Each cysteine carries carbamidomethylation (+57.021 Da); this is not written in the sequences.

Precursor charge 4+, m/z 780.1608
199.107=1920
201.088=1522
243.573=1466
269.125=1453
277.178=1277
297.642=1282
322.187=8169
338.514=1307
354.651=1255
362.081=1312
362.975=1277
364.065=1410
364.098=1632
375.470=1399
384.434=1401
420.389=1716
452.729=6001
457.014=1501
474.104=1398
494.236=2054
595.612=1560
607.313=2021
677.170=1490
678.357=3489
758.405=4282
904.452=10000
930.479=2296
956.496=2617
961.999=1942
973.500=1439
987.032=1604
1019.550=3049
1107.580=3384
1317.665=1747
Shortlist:
1) SAAESLKAPTPAAPATGHVTILEPEALGDFR: very likely
Modifications: none
Formula: C138H221N37O45
Error: -0.0 ppm
Species: Chaetomium thermophilum
Stretches of unproven order: S1-A8, P9-T10, P11-A13, P14-E23, P24-E25, G28-D29, F30-R31
Explained peaks: 199.107: internal PT; 201.088: internal AE; 322.187: y2; 452.729: y8++; 494.236: y4; 607.313: y5; 678.357: y6; 758.405: b8; 904.452: y8; 956.496: b10; 961.999: y18++; 1107.580: b23++

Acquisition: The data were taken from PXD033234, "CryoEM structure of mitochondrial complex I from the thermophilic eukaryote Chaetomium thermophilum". Species sampled: Thermochaetoides thermophila. Sample conditions: material: purified mitochondrial complex I. The digest was prepared with trypsin. The spectra come from Orbitrap Fusion Lumos, and fragmentation was by HCD.